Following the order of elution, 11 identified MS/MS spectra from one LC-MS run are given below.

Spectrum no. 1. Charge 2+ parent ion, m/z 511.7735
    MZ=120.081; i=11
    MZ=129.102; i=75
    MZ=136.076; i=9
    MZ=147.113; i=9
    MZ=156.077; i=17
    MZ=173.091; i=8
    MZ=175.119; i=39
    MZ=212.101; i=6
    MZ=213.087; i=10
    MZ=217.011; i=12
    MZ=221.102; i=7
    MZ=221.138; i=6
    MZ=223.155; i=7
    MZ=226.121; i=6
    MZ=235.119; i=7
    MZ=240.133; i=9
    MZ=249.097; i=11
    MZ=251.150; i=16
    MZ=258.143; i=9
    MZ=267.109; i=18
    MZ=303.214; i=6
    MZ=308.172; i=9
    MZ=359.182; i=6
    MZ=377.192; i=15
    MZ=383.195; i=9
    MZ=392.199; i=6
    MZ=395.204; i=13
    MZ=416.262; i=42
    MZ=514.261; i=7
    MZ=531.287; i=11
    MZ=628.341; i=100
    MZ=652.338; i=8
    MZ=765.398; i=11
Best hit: KEHPDVAAR, probability 99%
What each peak is:
175.119,y(1)
213.087,PD internal
235.119,HP internal
240.133,b(2)-H2O
249.097,EH-H2O internal
258.143,b(2)
267.109,EH internal
377.192,b(3)-H2O
383.195,PDVA internal
395.204,b(3)
416.262,y(4)
514.261,y(5)-NH3
531.287,y(5)
628.341,y(6)
765.398,y(7)

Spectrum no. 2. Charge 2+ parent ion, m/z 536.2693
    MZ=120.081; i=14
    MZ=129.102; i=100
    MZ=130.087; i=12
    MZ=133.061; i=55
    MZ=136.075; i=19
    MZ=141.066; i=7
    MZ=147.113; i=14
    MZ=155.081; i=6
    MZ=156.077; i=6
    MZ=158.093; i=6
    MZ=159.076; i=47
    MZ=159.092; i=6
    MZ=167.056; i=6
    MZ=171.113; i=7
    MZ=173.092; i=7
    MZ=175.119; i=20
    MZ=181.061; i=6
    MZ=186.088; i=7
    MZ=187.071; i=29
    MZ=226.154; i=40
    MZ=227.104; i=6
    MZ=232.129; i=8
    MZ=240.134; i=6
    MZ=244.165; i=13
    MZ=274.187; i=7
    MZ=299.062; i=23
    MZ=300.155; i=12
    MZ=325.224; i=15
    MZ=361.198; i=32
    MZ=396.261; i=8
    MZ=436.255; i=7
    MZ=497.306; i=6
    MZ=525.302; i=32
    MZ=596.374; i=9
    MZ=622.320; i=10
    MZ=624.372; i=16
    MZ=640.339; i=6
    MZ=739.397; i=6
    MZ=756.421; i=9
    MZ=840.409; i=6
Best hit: DAEPKVAEVN, probability 99%
What each peak is:
133.061,y(1)
159.076,a(2)
187.071,b(2)
232.129,y(2)
300.155,VAE internal
325.224,PKV internal
396.261,PKVA internal
525.302,PKVAE internal
622.320,b(6)-H2O
624.372,PKVAEV internal
739.397,y(7)-NH3
756.421,y(7)
840.409,b(8)

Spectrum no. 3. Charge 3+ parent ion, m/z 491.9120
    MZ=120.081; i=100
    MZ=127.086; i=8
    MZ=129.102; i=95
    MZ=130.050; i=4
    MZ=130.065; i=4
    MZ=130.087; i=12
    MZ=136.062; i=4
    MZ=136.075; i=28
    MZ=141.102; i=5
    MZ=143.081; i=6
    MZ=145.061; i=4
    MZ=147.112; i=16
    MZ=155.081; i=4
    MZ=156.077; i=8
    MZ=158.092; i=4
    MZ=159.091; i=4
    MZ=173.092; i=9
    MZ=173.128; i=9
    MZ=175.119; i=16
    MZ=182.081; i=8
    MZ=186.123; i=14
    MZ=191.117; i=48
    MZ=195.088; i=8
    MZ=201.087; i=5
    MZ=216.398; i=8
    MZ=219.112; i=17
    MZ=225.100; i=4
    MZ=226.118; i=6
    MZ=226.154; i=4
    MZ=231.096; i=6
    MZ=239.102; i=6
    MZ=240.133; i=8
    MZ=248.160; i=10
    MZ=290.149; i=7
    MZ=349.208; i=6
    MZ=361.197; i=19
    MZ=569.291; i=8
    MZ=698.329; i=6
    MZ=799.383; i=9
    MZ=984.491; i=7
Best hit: AFAAEGKTEGYTTK, probability 99%
What each peak is:
120.081,immonium F
129.102,y(1)-H2O
130.087,y(1)-NH3
136.075,immonium Y
143.081,AA internal
147.112,y(1)
173.092,AE-CO internal
186.123,GK internal
191.117,a(2)
201.087,AE internal
219.112,b(2)
231.096,TE internal
248.160,y(2)
290.149,b(3)
349.208,y(3)
569.291,y(5)
698.329,y(6)
799.383,y(7)
984.491,y(9)

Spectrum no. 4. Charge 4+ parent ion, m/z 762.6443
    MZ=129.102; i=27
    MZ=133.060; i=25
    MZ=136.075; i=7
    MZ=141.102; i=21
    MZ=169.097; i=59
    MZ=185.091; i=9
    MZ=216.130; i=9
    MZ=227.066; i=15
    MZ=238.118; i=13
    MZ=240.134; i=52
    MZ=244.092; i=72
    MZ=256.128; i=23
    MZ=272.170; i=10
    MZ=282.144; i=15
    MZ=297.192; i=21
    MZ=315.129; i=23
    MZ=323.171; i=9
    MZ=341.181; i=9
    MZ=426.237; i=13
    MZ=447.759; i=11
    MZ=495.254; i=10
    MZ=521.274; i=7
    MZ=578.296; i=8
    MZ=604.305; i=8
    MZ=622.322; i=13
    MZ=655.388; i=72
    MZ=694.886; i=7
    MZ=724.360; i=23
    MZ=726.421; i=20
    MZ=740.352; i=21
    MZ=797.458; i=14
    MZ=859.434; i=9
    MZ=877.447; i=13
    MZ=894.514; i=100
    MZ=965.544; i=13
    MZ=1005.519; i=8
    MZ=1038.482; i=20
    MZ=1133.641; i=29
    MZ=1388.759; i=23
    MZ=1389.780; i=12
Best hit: DQAPAKEPSNPPSPAATPASPAAPAAPASRPK, probability 90%
What each peak is:
129.102,y(1)-H2O
141.102,AP-CO internal
169.097,AP internal
185.091,PS internal
227.066,b(2)-NH3
238.118,SPA-H2O internal
240.134,APA internal
244.092,b(2)
256.128,SPA internal
282.144,PPS internal
297.192,PAK internal
315.129,b(3)
341.181,PAAT internal
426.237,PAKE internal
447.759,y(9) 2+
495.254,PASPAA internal
655.388,y(6)
694.886,y(15) 2+
726.421,y(7)
740.352,b(7)
797.458,y(8)
894.514,y(9)
965.544,y(10)
1038.482,b(10)
1133.641,y(12)
1388.759,y(15)

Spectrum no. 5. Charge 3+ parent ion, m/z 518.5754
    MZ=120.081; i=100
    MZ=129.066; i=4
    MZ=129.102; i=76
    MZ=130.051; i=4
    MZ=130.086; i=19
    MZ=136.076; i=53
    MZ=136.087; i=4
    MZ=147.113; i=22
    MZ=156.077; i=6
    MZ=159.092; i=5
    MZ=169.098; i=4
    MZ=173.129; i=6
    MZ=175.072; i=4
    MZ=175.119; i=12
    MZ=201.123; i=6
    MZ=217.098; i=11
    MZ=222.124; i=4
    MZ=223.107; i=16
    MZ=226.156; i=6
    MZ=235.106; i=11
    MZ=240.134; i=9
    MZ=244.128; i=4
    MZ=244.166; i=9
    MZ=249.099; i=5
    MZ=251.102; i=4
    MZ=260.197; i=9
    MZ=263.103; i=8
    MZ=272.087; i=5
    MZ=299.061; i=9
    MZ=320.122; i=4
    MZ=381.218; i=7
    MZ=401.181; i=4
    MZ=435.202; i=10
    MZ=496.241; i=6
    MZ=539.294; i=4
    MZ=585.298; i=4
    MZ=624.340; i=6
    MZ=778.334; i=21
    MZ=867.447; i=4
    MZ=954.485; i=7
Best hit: FDSSYSSGVKDAYK, probability 99%
What each peak is:
120.081,immonium F
129.102,y(1)-H2O
130.086,y(1)-NH3
136.076,immonium Y
147.113,y(1)
175.072,SS internal
223.107,SY-CO internal
235.106,a(2)
244.128,KD internal
251.102,SY internal
263.103,b(2)
381.218,y(3)
496.241,y(4)
624.340,y(5)
867.447,y(8)
954.485,y(9)

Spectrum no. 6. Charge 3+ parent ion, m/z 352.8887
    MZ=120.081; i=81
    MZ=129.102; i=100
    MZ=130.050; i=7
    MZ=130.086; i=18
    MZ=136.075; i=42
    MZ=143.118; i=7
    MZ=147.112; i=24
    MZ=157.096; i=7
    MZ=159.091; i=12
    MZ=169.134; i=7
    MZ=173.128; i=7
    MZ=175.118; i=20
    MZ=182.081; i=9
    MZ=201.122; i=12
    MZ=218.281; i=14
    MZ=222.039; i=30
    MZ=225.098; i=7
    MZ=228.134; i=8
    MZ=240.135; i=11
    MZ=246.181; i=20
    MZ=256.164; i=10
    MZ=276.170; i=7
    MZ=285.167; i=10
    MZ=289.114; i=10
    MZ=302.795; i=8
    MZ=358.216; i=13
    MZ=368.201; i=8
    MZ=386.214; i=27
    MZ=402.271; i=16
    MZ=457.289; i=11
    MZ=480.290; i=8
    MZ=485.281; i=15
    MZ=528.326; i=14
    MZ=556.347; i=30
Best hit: RQTVAVGVVK, probability 99%
What each peak is:
129.102,y(1)-H2O
130.086,y(1)-NH3
147.112,y(1)
173.128,y(3) 2+
228.134,AVG internal
246.181,y(2)
256.164,VGV internal
285.167,b(2)
358.216,a(3)
368.201,b(3)-H2O
386.214,b(3)
402.271,y(4)
457.289,a(4)
485.281,b(4)

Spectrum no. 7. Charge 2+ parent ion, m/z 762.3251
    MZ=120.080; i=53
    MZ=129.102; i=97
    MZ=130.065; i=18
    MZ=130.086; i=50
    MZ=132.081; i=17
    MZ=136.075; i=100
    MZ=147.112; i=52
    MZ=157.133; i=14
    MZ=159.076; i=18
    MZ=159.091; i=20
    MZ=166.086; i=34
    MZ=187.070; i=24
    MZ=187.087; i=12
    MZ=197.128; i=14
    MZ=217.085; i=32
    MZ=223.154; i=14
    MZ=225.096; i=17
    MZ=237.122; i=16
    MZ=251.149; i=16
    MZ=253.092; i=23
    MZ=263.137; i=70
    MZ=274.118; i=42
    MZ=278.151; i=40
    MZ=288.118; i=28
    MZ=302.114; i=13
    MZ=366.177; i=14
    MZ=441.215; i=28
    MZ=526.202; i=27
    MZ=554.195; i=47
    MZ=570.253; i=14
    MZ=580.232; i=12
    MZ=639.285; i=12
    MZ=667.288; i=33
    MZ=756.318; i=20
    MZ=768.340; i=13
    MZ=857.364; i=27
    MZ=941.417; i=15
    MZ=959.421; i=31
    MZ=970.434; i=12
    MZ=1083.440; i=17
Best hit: DWDHLTGEEYMK, probability 99%
What each peak is:
129.102,y(1)-H2O
130.086,y(1)-NH3
136.075,immonium Y
147.112,y(1)
159.076,TG internal
159.091,immonium W
187.070,GE internal
223.154,HL-CO internal
225.096,DH-CO internal
251.149,HL internal
253.092,DH internal
274.118,a(2)
278.151,y(2)
288.118,TGE internal
302.114,b(2)
366.177,DHL internal
441.215,y(3)
526.202,a(4)
554.195,b(4)
570.253,y(4)
639.285,a(5)
667.288,b(5)
756.318,y(6)
768.340,b(6)
857.364,y(7)
1083.440,b(9)

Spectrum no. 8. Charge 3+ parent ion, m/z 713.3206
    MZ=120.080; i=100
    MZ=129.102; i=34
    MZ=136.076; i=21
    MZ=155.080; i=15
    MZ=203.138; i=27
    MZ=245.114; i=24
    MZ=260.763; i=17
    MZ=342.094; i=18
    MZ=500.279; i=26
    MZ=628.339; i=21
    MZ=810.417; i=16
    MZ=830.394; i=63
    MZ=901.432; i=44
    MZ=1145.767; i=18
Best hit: RTIEQSDAFGDEDQDEVLA, probability 90%
What each peak is:
120.080,immonium F
203.138,y(2)
500.279,b(4)
628.339,b(5)
830.394,b(7)
901.432,b(8)

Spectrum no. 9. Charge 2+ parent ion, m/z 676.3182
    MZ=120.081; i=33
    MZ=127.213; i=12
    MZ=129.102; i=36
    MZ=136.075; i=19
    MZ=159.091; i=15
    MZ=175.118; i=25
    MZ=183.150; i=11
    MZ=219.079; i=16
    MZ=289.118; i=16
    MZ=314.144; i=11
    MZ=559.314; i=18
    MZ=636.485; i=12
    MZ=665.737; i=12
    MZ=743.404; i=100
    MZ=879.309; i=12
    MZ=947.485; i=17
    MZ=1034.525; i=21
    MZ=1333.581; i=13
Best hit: ADMSGFPSPLSSR, probability 90%
What each peak is:
120.081,immonium F
175.118,y(1)
219.079,MS internal
559.314,y(5)
743.404,y(7)
947.485,y(9)
1034.525,y(10)

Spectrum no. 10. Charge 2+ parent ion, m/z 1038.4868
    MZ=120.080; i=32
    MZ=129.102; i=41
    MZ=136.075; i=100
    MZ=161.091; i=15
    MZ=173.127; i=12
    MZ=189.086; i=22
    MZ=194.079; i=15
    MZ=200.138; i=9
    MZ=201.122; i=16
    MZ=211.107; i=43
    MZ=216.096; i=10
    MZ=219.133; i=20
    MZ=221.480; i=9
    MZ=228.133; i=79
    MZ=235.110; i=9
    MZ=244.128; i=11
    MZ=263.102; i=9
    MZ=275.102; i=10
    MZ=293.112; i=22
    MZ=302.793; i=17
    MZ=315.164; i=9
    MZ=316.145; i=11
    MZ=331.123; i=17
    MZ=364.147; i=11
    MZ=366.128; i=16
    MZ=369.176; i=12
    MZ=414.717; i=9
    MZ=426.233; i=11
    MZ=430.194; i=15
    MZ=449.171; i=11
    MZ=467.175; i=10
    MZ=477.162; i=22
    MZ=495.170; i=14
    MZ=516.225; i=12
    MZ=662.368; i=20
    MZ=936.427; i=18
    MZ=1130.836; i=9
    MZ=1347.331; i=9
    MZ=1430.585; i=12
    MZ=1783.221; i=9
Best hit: VQSDYETDFDTLKDVTSL, probability 90%
What each peak is:
120.080,immonium F
136.075,immonium Y
161.091,TS-CO internal
189.086,TS internal
200.138,a(2)
201.122,y(2)-H2O
211.107,b(2)-NH3
216.096,QS internal
219.133,y(2)
228.133,b(2)
244.128,KD internal
263.102,DF internal
275.102,YE-H2O internal
293.112,YE internal
315.164,b(3)
331.123,QSD internal
364.147,TDF internal
366.128,SDY internal
430.194,b(4)
495.170,SDYE internal
662.368,y(6)

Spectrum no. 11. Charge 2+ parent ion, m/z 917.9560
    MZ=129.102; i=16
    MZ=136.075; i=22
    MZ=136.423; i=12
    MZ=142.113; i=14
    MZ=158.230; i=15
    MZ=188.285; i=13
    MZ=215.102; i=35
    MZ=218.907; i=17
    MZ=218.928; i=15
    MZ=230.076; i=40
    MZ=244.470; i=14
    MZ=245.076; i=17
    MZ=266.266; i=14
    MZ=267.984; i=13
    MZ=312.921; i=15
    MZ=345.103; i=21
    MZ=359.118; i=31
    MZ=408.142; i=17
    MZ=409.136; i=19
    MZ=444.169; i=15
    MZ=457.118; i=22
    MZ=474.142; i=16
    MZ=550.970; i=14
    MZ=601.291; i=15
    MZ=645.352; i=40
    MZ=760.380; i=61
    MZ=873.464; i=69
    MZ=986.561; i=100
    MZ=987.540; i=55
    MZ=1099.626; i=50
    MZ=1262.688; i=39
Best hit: VDNDEYLLLDRDEIL, probability 99%
What each peak is:
136.075,immonium Y
215.102,b(2)
230.076,DN internal
245.076,DE internal
345.103,DND internal
359.118,NDE internal
444.169,b(4)
474.142,DNDE internal
645.352,y(5)
760.380,y(6)
873.464,y(7)
1099.626,y(9)
1262.688,y(10)

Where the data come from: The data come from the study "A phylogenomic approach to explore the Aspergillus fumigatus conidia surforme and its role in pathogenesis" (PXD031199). Conditions of this sample: material: conidial surface peptides (trypsin shaving); medium: potato dextrose agar. Peptides were generated by digestion with trypsin. Spectrometer: Q Exactive HF.